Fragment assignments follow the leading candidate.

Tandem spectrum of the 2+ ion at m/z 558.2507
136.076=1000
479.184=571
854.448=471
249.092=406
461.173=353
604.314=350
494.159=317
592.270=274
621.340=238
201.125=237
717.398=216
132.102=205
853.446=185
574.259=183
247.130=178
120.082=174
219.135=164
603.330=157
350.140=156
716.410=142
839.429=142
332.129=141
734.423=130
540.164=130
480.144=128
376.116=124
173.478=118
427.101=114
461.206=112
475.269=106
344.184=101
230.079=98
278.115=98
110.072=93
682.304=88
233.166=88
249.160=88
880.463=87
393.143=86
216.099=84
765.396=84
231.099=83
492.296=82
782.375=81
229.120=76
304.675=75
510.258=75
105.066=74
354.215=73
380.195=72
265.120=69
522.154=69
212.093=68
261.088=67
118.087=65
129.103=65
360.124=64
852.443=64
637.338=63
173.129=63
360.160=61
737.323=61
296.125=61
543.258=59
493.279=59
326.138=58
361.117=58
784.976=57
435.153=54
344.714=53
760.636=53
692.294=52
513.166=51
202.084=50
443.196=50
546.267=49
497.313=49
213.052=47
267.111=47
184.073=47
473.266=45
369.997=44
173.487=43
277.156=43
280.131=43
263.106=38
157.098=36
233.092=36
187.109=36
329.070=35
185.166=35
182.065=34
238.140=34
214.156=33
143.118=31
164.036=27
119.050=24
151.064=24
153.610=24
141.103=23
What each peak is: 132.10 -> y_1 | 247.13 -> y_2 | 249.09 -> b_2 | 350.14 -> b_3 | 479.18 -> b_4 | 592.27 -> b_5 | 229.12 -> y_2-H2O | 332.13 -> b_3-H2O | 461.17 -> b_4-H2O | 574.26 -> b_5-H2O | 737.32 -> b_6-H2O | 344.18 -> internal TEI | 393.14 -> internal YND | 136.08 -> Imm-Y
Possible sequences:
1) TM[Oxidation]TEIYNDL [99%]
Modified residues: oxidation on M2
Monoisotopic mass: 1114.4852 Da
Precursor mass error: +1.4 ppm
Intensity explained: 33%
Protein match: MYND-type zinc finger-containing chromatin reader ZMYND8 (ZMYND8, Q9ULU4)
Location: 940-948
Taxon: Homo sapiens
Order not fixed by the main ion series: T1-M2, Y6-N7

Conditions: The material is from Homo sapiens. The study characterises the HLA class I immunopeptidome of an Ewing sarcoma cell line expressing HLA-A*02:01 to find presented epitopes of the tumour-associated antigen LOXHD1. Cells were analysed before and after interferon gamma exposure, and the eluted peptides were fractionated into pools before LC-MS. Conditions of this sample: run type: fraction series; strain: SK-N-MC expressing HLA-A*02:01; material: cells; health: Ewing sarcoma; treatment: untreated; extract: HLA class I peptides (bb7.2 immunoprecipitation); fraction: 1. A protease was not used on the sample before the peptides were measured. Instrument for these spectra: Orbitrap Fusion.